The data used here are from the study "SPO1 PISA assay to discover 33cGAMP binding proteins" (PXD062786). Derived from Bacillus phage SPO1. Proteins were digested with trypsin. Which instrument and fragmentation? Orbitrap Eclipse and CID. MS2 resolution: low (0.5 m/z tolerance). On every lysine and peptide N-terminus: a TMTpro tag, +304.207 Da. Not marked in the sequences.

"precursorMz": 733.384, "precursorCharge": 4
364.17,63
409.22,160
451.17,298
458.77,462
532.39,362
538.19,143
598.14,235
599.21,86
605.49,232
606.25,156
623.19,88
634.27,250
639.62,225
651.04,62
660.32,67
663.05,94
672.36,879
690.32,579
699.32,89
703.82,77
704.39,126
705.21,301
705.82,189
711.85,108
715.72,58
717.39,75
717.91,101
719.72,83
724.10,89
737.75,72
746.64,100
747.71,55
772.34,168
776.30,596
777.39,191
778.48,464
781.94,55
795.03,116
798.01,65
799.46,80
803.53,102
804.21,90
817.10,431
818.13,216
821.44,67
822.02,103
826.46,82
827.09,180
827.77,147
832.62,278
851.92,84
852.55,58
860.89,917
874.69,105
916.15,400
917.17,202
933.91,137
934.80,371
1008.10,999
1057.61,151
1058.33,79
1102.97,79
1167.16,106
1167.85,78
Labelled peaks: 364.17 -> y3++, 451.17 -> y1, 458.77 -> b6++, 532.39 -> b7++ or b2, 598.14 -> y2, 599.21 -> y2 iso1, 639.62 -> y8++, 663.05 -> b10++, 672.36 -> y15+++, 690.32 -> y9++, 705.21 -> y16+++, 719.72 -> b11++, 737.75 -> y10-H2O++, 746.64 -> y10++, 776.30 -> b12++, 804.21 -> y11++, 817.10 -> b5, 818.13 -> b5 iso1, 827.09 -> b13++, 832.62 -> y12++, 851.92 -> y13-H2O++, 860.89 -> y13++, 916.15 -> b6, 917.17 -> b6 iso1, 934.80 -> y14++, 1008.10 -> y15++, 1057.61 -> y16++, 1167.16 -> b19++
Possible identities:
1. QVDGIVFM(ox)GGNITDEHVAEFK (confidence 99%)
Chemical formula: C118[13C]14H206N28[15N]4O40S; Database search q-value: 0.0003; Measured neutral mass: 2929.507 Da; Residues whose order the peaks leave open: Q1-I5, D14-A18